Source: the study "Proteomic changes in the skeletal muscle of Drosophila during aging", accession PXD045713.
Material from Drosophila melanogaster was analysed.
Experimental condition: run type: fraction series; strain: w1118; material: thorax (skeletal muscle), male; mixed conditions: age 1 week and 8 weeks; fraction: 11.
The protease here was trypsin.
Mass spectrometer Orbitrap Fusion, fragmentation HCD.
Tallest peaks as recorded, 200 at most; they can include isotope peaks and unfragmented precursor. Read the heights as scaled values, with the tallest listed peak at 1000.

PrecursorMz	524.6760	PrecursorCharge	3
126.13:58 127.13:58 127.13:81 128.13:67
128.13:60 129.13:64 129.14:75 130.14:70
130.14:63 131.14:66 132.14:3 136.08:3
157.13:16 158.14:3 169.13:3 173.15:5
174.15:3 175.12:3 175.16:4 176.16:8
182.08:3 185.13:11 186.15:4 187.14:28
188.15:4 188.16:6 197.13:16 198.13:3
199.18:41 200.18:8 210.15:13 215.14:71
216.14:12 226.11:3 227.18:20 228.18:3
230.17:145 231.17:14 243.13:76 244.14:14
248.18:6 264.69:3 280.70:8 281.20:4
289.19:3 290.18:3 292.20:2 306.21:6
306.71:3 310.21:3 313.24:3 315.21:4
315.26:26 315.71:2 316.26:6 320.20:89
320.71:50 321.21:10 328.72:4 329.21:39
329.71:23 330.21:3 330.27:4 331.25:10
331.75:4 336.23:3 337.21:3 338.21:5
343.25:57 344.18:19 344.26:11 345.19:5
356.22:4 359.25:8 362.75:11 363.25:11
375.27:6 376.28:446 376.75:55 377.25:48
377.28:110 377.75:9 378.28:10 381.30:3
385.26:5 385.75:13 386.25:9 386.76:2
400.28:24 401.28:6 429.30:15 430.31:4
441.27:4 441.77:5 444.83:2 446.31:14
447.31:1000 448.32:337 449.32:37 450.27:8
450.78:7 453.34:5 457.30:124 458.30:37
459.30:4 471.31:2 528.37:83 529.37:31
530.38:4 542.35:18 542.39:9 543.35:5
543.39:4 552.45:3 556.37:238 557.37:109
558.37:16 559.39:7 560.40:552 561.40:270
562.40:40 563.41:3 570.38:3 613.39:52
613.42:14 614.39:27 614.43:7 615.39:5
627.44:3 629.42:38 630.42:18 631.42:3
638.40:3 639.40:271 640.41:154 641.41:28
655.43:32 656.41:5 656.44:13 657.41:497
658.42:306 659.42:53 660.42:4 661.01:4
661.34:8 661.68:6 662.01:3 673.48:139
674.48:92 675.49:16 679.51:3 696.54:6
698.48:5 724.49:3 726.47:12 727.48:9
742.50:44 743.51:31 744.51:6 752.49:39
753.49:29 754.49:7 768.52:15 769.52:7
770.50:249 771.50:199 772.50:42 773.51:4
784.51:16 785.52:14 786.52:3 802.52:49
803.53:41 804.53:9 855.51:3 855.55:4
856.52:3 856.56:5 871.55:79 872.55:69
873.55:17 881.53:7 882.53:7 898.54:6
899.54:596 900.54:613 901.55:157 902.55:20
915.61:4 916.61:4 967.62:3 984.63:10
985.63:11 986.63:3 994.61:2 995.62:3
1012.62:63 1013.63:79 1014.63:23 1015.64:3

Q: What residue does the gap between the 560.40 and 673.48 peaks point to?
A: Gap of 113.08 observed, consistent with residue mass 113.08 for leucine or isoleucine (L/I).

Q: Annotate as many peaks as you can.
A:
mz,ion
376.28,y1 +K[TMT6plex]
447.31,y2 +A
560.40,y3 +L
280.70,y3^2
673.48,y4 +I
802.52,y5 +E
915.61,y6 +L
343.25,b1 +[TMT6plex]-I
400.28,b2 +G
457.30,b3 +G
556.37,b4 +V
657.41,b5 +T
770.50,b6 +L
899.54,b7 +E
1012.62,b8 +I
359.25,y1-NH3
542.39,y3-H2O
784.51,y5-H2O
639.40,b5-H2O
752.49,b6-H2O
881.53,b7-H2O
994.61,b8-H2O
315.26,a1
429.30,a3
528.37,a4
629.42,a5
742.50,a6
871.55,a7
984.63,a8
157.13,int LA-CO
185.13,int LA
187.14,int TL-CO
197.13,int TL-H2O
199.18,int IL-CO
215.14,int TL
227.18,int IL
243.13,int LE
338.21,int LEI-H2O
344.18,int TLE
356.22,int LEI
230.17,whole tag
126.13,reporter
127.13,reporter
127.13,reporter
128.13,reporter
128.13,reporter
129.13,reporter
129.14,reporter
130.14,reporter
130.14,reporter
131.14,reporter
132.14,reporter M+1
158.14,int LA-CO M+1
188.15,int TL-CO M+1
198.13,int TL-H2O M+1
200.18,int IL-CO M+1
216.14,int TL M+1
228.18,int IL M+1
231.17,whole tag M+1
244.14,int LE M+1
281.20,y3^2 M+1
316.26,a1 M+1
344.26,b1 M+1
345.19,int TLE M+1
377.28,y1 M+1
378.28,y1 M+2
401.28,b2 M+1
430.31,a3 M+1
448.32,y2 M+1
449.32,y2 M+2
458.30,b3 M+1
459.30,b3 M+2
529.37,a4 M+1
530.38,a4 M+2
543.39,y3-H2O M+1
557.37,b4 M+1
558.37,b4 M+2
561.40,y3 M+1
562.40,y3 M+2
563.41,y3 M+3
630.42,a5 M+1
631.42,a5 M+2
640.41,b5-H2O M+1
641.41,b5-H2O M+2
658.42,b5 M+1
659.42,b5 M+2
660.42,b5 M+3
674.48,y4 M+1
675.49,y4 M+2
743.51,a6 M+1
744.51,a6 M+2
753.49,b6-H2O M+1
754.49,b6-H2O M+2
771.50,b6 M+1
772.50,b6 M+2
773.51,b6 M+3
785.52,y5-H2O M+1
786.52,y5-H2O M+2
803.53,y5 M+1
804.53,y5 M+2
872.55,a7 M+1
873.55,a7 M+2
882.53,b7-H2O M+1
900.54,b7 M+1
901.55,b7 M+2
902.55,b7 M+3
916.61,y6 M+1
985.63,a8 M+1
986.63,a8 M+2
995.62,b8-H2O M+1
1013.63,b8 M+1
1014.63,b8 M+2
1015.64,b8 M+3

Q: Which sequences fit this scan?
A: [TMT6plex]-IGGVTLEILAK[TMT6plex], 99%